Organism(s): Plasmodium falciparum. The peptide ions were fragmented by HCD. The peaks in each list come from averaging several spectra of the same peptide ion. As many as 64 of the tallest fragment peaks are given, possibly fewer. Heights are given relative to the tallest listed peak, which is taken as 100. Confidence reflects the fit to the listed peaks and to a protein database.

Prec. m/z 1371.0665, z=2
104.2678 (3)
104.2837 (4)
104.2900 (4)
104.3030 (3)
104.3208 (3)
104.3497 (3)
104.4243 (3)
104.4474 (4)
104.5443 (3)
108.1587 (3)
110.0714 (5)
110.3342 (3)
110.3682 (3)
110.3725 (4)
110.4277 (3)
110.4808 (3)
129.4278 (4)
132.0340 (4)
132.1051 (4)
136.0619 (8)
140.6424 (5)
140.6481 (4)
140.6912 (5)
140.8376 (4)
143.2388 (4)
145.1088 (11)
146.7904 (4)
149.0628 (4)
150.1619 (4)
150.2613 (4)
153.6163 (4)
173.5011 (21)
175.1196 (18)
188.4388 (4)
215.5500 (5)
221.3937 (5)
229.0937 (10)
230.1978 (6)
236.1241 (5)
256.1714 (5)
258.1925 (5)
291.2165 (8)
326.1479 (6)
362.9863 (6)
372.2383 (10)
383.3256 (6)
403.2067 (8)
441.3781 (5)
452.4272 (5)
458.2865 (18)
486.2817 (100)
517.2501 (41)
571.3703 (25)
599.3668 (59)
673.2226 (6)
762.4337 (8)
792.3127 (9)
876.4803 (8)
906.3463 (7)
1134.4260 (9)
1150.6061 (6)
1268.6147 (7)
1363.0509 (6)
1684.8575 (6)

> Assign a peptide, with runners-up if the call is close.
(itraq4)-INNIYNNNNNC(cam)DNNNC(cam)DNNNR, near certain

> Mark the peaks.
145.1088 whole tag; 175.1196 y1; 229.0937 int NN; 230.1978 a1; 258.1925 b1; 372.2383 b2; 403.2067 y3; 458.2865 a3; 486.2817 b3; 517.2501 y4; 571.3703 a4; 599.3668 b4; 762.4337 b5; 792.3127 y6; 876.4803 b6; 906.3463 y7; 1134.4260 y9

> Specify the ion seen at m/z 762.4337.
The ion b5 gives the peak at m/z 762.4337; it corresponds to the first 5 residues (INNIY), charge 1+.

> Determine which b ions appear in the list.
b1, b2, b3, b4, b5 and b6.